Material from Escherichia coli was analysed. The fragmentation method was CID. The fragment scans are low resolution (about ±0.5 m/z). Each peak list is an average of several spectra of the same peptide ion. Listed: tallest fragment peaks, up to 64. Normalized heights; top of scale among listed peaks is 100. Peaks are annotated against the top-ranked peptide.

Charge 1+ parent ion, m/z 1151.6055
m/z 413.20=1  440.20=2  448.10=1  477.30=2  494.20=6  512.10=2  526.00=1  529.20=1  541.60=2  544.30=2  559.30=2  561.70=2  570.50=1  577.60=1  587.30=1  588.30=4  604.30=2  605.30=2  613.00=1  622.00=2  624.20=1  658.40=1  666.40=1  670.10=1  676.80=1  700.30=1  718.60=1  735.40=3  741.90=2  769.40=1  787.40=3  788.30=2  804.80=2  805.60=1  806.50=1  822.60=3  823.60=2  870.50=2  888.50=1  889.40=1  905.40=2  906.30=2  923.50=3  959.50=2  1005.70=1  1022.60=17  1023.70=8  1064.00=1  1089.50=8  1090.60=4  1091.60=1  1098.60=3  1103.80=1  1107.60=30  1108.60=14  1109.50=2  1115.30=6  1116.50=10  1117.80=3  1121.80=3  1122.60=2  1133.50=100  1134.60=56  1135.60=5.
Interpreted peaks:
735.40,y6
923.50,y8 +TS
1022.60,y9 +V
787.40,b7-18
959.50,b9-18
1133.50,precursor-18
1023.70,y9 iso1
Likeliest peptide: EVTSIQFTAR (secure)
Formula: C50H82N14O17
Calculated monoisotopic mass: 1150.5982 Da
Backbone bonds with an ion: 3 of 9
Residues whose order the peaks leave open: T3-S4, I5-R10